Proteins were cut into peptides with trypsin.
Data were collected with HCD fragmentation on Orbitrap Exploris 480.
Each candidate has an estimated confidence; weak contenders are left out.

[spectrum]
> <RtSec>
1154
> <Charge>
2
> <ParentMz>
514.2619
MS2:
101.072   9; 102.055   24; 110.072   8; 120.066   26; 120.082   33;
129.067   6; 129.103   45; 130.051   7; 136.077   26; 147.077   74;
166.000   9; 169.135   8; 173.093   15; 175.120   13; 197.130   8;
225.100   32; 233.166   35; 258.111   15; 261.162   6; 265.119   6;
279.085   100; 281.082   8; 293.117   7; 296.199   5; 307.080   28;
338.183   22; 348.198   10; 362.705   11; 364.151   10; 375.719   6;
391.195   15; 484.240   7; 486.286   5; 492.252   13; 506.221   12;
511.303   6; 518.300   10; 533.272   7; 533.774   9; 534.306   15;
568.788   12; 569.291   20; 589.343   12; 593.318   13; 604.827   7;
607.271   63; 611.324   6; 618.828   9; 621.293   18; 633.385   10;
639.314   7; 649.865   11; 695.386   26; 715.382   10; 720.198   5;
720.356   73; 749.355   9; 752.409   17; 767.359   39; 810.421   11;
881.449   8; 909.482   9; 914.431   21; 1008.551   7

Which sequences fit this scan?
LFKEAYEGA (confidence 99%)

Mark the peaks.
102.055: imm E, 120.082: imm F, 129.067: y(2)-H2O, 136.077: imm Y, 147.077: y(2), 233.166: a(2), 258.111: y(3)-H2O, 261.162: b(2), 364.151: int EAY, 492.252: int KEAY, 518.300: b(4), 589.343: b(5), 749.355: y(7)-H2O, 752.409: b(6), 767.359: y(7), 881.449: b(7), 914.431: y(8)

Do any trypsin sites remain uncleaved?
The chain stayed uncut after K3, which makes 1.

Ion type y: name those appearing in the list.
y2, y7 and y8.